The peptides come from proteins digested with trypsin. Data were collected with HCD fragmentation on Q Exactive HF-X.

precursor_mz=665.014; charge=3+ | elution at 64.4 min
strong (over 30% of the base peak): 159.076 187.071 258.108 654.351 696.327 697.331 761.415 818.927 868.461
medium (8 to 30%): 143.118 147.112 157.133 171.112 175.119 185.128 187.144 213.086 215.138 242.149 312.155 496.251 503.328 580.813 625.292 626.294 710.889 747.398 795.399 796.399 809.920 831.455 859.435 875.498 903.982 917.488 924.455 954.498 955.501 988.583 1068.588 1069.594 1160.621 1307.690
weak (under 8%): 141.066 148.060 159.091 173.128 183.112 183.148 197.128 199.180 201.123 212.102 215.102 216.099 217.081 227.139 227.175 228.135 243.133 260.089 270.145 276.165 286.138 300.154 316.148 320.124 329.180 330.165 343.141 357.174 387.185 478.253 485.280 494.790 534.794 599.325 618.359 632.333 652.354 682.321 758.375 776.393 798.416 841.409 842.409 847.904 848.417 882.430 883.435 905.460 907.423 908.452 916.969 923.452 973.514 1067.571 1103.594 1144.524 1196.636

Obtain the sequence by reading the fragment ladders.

From precursor m/z 665.014 and charge 3+, the neutral mass comes to 1992.020 Da.

Beginning at water plus a proton (19.018), read the y ions from the C-terminus:
y1 175.119: +156.101 = R
y2 276.165: +101.046 = T
y4 503.328: +227.163 = a gap that could be K + V
y5 618.359: +115.031 = D
y6 747.398: +129.039 = E
y7 875.498: +128.100 = K
y8 988.583: +113.085 = L/I
y9 1103.594: +115.011 = D
y10 1160.621: +57.027 = G
y11 1307.690: +147.069 = F
MH+ minus the last y ion: 685.34 = a stretch that the mass alone does not identify

The b series goes from the N-terminus, and its starting value is a proton (1.007):
b? 187.071: +186.064 = a gap that could be W, or A + D, or E + G
b? 258.108: +71.037 = A
b? 357.174: +99.066 = V

From b 357.174, y 1307.690 and the neutral mass: 329.17 = a stretch that the mass alone does not identify

So far the sequence reads <gap 186.064>AV<gap 329.17>FGDLKED<gap 227.163>TR, with masses in place of the unread parts. Any L could be I.

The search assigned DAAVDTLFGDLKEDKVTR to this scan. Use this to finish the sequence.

DA weighs 186.064, for the gap of 186.064.
DTL weighs 329.159, for the gap of 329.17.
KV weighs 227.163, for the gap of 227.163.
Peptide mass: 1992.016 Da (calculated).

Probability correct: 99%
Annotated peaks: y1 = 175.12; y2 = 276.17; y4 = 503.33; y5 = 618.36; y6 = 747.40; y7 = 875.50; y8 = 988.58; y8²⁺ = 494.79; y9 = 1103.59; y10 = 1160.62; y10²⁺ = 580.81; y11 = 1307.69; y11²⁺ = 654.35; y12²⁺ = 710.89; y13²⁺ = 761.42; y14²⁺ = 818.93; y15²⁺ = 868.46; y16²⁺ = 903.98; b2 = 187.07; b3 = 258.11; b4 = 357.17; b16²⁺ = 859.44; y14-H2O²⁺ = 809.92; a2 = 159.08; a4 = 329.18; internal AV-CO = 143.12; internal AV = 171.11; internal VT-CO = 173.13; internal VT-H2O = 183.11; internal TL-CO = 187.14; internal TL-H2O = 197.13; internal VT = 201.12; internal VD = 215.10; internal TL = 215.14; internal DT = 217.08; internal AAV = 242.15; internal AVD = 286.14; internal DTL-H2O = 312.16; internal VDT = 316.15; internal FGD = 320.12; internal DTL = 330.17; internal AVDT = 387.19
Likely interfering peptide: ASGDSARPVLLQVAESAYR/3 at m/z 664.02, with b3 = 216.10; y4 = 496.25; y5 = 625.29; y6 = 696.33; y7 = 795.40; b9 = 841.41; y8 = 923.45; b10 = 954.50